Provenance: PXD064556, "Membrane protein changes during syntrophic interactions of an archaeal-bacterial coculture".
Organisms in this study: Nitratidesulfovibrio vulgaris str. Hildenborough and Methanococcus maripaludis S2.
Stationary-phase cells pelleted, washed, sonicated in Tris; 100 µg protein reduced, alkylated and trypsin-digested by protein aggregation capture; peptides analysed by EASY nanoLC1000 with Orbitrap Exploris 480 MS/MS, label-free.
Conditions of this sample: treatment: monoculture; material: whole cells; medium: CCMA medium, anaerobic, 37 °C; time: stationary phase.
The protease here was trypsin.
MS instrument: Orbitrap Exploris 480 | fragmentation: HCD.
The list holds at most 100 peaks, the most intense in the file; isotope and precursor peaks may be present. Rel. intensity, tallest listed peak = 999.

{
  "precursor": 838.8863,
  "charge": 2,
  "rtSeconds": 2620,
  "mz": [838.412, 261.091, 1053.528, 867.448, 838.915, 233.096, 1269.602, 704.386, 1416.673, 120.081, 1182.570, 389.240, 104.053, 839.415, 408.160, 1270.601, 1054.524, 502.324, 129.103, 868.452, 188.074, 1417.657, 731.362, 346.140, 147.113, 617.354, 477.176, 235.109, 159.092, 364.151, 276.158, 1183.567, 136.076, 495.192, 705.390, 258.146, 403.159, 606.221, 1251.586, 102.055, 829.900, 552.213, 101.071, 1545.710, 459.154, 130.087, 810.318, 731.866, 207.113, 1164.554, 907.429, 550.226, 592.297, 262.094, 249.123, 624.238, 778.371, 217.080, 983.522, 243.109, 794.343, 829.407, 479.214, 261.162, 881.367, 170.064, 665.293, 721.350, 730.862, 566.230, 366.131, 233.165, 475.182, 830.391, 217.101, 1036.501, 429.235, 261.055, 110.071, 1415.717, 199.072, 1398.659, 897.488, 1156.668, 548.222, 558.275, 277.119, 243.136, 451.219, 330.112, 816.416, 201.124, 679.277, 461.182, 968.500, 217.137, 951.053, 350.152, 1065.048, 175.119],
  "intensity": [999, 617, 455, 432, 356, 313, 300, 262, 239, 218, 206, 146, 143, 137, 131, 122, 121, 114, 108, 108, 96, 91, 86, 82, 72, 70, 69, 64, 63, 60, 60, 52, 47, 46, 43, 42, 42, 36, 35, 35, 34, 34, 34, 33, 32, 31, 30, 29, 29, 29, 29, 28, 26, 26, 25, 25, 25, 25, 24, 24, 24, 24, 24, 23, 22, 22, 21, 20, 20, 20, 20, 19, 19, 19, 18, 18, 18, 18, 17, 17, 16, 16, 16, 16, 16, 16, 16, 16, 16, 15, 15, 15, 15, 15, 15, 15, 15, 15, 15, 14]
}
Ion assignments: 102.055 immonium E, 104.053 immonium M, 120.081 immonium F, 129.103 y1-H2O, 130.087 y1-NH3, 136.076 immonium Y, 147.113 y1, 159.092 immonium W, 199.072 SE-H2O internal, 207.113 FS-CO internal, 217.080 SE internal, 233.096 a2, 235.109 FS internal, 243.136 LE internal, 249.123 EF-CO internal, 258.146 y2-H2O, 261.091 b2, 262.094 b2 iso1, 276.158 y2, 277.119 EF internal, 346.140 EFS-H2O internal, 350.152 WY internal, 364.151 EFS internal, 366.131 YSD internal, 389.240 y3, 403.159 SEW internal, 408.160 b3, 429.235 SDIL internal, 477.176 b4-H2O, 479.214 YSDI internal, 495.192 b4, 502.324 y4, 552.213 WYSD internal, 566.230 SEWY internal, 606.221 b5-H2O, 617.354 y5, 624.238 b5, 704.386 y6, 705.390 y6 iso1, 810.318 b6, 867.448 y7, 868.452 y7 iso1, 1036.501 y8-NH3, 1053.528 y8, 1054.524 y8 iso1, 1164.554 y9-H2O, 1182.570 y9, 1183.567 y9 iso1, 1251.586 y10-H2O, 1269.602 y10, 1270.601 y10 iso1, 1398.659 y11-H2O, 1416.673 y11, 1545.710 y12
Shortlist:
- MEFSEWYSDILEK, 0.99
Elemental formula: C77H109N15O25S; Theoretical neutral mass: 1675.7440 Da; Precursor mass error: +8.4 ppm; Explained intensity: 68%; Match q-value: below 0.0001; Source protein: Proline--tRNA ligase (proS, Q6LZD3); Position in protein: 1-13; Observed mass: 1675.758 Da; Stretches of unproven order: none